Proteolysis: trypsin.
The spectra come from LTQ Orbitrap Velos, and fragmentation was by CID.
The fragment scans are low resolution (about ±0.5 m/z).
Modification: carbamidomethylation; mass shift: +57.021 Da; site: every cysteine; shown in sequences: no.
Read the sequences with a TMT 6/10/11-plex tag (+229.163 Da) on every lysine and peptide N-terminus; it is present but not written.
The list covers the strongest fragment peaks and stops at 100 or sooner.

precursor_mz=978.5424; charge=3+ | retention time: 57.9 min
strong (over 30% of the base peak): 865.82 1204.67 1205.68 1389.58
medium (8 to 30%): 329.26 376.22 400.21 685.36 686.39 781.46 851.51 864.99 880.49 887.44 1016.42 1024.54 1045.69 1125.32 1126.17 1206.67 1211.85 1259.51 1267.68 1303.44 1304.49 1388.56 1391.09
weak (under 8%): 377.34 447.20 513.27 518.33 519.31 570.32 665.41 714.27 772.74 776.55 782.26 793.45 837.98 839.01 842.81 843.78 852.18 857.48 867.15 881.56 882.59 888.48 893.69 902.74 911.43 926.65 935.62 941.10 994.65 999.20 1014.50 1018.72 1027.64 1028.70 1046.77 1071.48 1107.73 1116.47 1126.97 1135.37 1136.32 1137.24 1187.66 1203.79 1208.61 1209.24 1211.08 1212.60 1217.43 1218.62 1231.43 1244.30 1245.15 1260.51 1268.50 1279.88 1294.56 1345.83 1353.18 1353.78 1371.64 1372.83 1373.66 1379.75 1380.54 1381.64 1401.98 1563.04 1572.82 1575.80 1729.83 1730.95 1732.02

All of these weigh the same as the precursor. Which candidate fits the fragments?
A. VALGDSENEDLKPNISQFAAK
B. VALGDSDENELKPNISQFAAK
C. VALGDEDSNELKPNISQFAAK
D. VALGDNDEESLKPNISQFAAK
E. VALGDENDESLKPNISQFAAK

Result: B, VALGDSDENELKPNISQFAAK.

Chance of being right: 0.99
Interpreted peaks: y1 376.22 | y2 447.20 | y3 518.33 | y4 665.41 | y5 793.45 | y6 880.49 | y8 1107.73 | y9 1204.67 | y10++ 781.46 | y11++ 837.98 | y12++ 902.74 | y14++ 1024.54 | y16++ 1125.32 | y18++ 1211.08 | y19++ 1267.68 | y20++ 1303.44 | b1 329.26 | b2 400.21 | b3 513.27 | b4 570.32 | b5 685.36 | b7 887.44 | b8 1016.42 | b10 1259.51 | b12 1729.83 | b12++ 865.82 | b15++ 1027.64 | b18++ 1208.61 | b19++ 1244.30 | y9-NH3 1187.66 | y1 isotope 377.34 | b5 isotope 686.39 | y6 isotope 881.56 | b7 isotope 888.48 | y9 isotope 1205.68 | b10 isotope 1260.51 | b12 isotope 1730.95